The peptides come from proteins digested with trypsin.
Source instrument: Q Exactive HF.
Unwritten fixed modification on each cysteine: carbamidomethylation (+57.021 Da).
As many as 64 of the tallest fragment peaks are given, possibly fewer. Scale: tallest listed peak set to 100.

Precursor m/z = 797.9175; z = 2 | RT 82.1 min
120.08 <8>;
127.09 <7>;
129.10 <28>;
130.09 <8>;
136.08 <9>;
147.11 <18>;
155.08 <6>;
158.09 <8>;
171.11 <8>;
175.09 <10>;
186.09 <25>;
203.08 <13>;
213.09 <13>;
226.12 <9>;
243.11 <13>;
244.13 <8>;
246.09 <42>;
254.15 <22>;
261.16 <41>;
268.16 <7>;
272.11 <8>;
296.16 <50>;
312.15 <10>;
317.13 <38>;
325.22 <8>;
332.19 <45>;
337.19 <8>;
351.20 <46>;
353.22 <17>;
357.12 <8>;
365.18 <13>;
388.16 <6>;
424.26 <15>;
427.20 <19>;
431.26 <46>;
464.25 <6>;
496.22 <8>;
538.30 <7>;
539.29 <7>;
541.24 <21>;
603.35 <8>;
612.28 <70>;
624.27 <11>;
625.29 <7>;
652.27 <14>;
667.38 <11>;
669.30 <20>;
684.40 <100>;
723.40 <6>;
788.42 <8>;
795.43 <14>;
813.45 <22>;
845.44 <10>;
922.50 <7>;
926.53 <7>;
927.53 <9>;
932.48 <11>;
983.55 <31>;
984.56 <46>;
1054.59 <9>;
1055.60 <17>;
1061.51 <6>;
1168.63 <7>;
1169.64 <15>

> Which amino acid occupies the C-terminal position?
Lysine (K)

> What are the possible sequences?
[Gln->pyro-Glu]-QIAMNAGLEPGVVANK (prob. 99%)

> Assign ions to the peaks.
127.09 -> int(PG-CO), 129.10 -> y1-H2O, 130.09 -> y1-NH3, 147.11 -> y1, 155.08 -> int(PG), 158.09 -> int(NA-CO), 171.11 -> int(GL), 175.09 -> int(AM-CO), 186.09 -> int(NA), 203.08 -> int(AM), 243.11 -> int(NAG), 244.13 -> y2-NH3, 246.09 -> int(MN), 254.15 -> int(PGV), 261.16 -> y2, 268.16 -> a3, 296.16 -> b3, 317.13 -> int(AMN), 332.19 -> y3, 353.22 -> int(PGVV), 388.16 -> int(AMNA), 424.26 -> int(PGVVA), 427.20 -> b4, 431.26 -> y4, 538.30 -> int(PGVVAN), 541.24 -> b5, 612.28 -> b6, 652.27 -> b7-NH3, 667.38 -> y7-NH3, 669.30 -> b7, 684.40 -> y7, 795.43 -> y8-H2O, 813.45 -> y8, 926.53 -> y9, 983.55 -> y10, 1054.59 -> y11, 1168.63 -> y12
Probable co-eluting peptide: FLVQGTLYPDVVESGGGAGTANIK, charge 3, m/z 798.42; its peaks: 603.35 -> y6, 788.42 -> y9, 922.50 -> b8, 932.48 -> y11